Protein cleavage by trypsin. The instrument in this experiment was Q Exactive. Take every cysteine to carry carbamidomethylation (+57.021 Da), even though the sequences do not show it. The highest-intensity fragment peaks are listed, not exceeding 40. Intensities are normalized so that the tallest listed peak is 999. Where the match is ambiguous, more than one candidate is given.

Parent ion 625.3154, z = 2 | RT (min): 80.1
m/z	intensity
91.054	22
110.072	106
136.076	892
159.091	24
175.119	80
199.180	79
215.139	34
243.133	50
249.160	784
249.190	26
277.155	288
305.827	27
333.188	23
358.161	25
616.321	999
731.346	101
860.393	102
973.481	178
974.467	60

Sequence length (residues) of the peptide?
10 amino acid residues.

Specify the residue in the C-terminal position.
R = arginine.

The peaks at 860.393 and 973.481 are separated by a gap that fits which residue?
With a residue mass of 113.084, leucine or isoleucine (L/I) matches the gap of 113.088.

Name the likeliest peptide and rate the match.
YLLEDPWGTR
Posterior probability: 99%

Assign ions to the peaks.
136.076: imm Y, 159.091: imm W, 175.119: y1, 215.139: internal-LE-CO, 243.133: internal-LE, 249.160: a2, 277.155: b2, 333.188: y3, 358.161: internal-LED, 616.321: y5, 860.393: y7, 973.481: y8, 974.467: b8

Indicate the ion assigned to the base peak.
The ion y5 gives the peak at m/z 616.321; it corresponds to the last 5 residues (PWGTR), charge 1+.

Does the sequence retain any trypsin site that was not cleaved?
None present.